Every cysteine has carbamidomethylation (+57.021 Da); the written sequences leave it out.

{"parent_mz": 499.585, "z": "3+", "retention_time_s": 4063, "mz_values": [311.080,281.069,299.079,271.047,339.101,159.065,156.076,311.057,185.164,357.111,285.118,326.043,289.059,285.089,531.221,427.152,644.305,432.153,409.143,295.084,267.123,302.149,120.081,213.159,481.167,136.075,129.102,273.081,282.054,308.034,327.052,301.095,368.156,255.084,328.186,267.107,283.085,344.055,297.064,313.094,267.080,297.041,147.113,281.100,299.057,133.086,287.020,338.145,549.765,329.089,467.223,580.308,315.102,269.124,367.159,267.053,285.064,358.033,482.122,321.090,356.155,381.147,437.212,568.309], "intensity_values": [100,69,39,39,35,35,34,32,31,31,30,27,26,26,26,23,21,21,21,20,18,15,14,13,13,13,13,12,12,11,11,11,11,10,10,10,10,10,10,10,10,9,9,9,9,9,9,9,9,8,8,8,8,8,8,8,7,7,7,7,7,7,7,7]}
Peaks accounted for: 156.076 y1+; 285.118 y2+; 432.153 y3+; 531.221 y4+; 644.305 y5+; 549.765 y11++; 213.159 b2+; 328.186 b3+; 267.107 y2-H2O+; 368.156 y3-CH4SO+; 467.223 y4-CH4SO+; 580.308 y5-CH4SO+; 185.164 a2+
Best hit: VLDAPGGGSVLVM(ox)EH (very strong)
Mods: oxidation on M13
Molecular formula: C64H105N17O22S
Bond coverage: 8 of 14
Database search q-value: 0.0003
Protein's organism: Homo sapiens
Cleavage: one end was not made by the enzyme
Order not shown by the fragments: V1-L2, P5-V10

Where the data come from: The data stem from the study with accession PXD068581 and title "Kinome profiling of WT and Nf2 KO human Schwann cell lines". The origin of the sample is Homo sapiens. Digest: trypsin. Mass spectrometer Q Exactive HF, fragmentation HCD.